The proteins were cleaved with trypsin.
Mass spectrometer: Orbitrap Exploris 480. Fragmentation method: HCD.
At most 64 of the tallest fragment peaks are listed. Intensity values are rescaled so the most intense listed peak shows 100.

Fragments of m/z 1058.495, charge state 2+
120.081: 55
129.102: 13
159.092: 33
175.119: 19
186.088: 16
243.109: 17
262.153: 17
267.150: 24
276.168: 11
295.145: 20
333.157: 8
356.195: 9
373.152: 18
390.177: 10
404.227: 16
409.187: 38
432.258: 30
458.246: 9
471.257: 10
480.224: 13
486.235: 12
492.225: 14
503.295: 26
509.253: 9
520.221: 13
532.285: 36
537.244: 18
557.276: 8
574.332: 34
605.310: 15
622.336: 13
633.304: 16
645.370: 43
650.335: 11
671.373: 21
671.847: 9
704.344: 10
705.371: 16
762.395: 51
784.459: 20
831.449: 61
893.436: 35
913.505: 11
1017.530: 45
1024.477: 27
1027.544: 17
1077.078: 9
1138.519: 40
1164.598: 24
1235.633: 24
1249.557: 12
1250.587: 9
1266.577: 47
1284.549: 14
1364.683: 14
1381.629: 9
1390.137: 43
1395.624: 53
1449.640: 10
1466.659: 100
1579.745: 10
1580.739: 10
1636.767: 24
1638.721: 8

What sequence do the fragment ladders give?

With m/z 1058.495 and charge 2+, the precursor has a neutral mass of 2114.975 Da.

y series read C-terminus first; origin at water plus a proton (19.018):
y1 175.119: +156.101 = R
y2 262.153: +87.034 = S
y4 432.258: +170.105 = possibly A + V, or G + L/I (order not shown)
y5 503.295: +71.037 = A
y6 574.332: +71.037 = A
y7 705.371: +131.039 = M
y8 762.395: +57.024 = G
y9 893.436: +131.041 = M
y10 1024.477: +131.041 = M
y11 1138.519: +114.042 = N
y12 1266.577: +128.058 = Q
y13 1395.624: +129.047 = E
y14 1466.659: +71.035 = A
y15 1579.745: +113.086 = L/I
y16 1636.767: +57.022 = G
Remainder from the last y ion to MH+: 479.22 = a gap that this step does not resolve

From the N-terminus, the b series, with one proton (1.007) as its origin:
b2 295.145: +294.138 = a gap consistent with F + F
b3 409.187: +114.042 = N
b4 480.224: +71.037 = A
b5 537.244: +57.020 = G
b6 650.335: +113.091 = L/I

Reading, N- to C-terminus: <294.138>NAGLAEQNMMGMAA<170.105>SR (unresolved stretches are given as masses). Each L may be isoleucine.

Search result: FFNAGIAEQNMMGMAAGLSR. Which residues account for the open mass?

FF accounts for the 294.138 gap (calc. 294.137).
GL accounts for the 170.105 gap (calc. 170.106).
The peptide's calculated mass is 2114.970 Da.

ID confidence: firm
Peak identities: y1 +R at 175.119, y2 +S at 262.153, y4 +GL at 432.258, y5 +A at 503.295, y6 +A at 574.332, y7 +M at 705.371, y8 +G at 762.395, y9 +M at 893.436, y10 +M at 1024.477, y11 +N at 1138.519, y12 +Q at 1266.577, y13 +E at 1395.624, y14 +A at 1466.659, y15 +I at 1579.745, y16 +G at 1636.767, b2 +FF at 295.145, b3 +N at 409.187, b4 +A at 480.224, b5 +G at 537.244, b6 +I at 650.335, y12-NH3 at 1249.557, y14-NH3 at 1449.640, b5-NH3 at 520.221, b6-NH3 at 633.304, b7-NH3 at 704.344, a2 at 267.150, a5 at 509.253, a6 at 622.336, NA internal at 186.088, QN internal at 243.109, FNA internal at 333.157, NAGI internal at 356.195, FNAG internal at 390.177, Imm-F at 120.081, y15 iso1 at 1580.739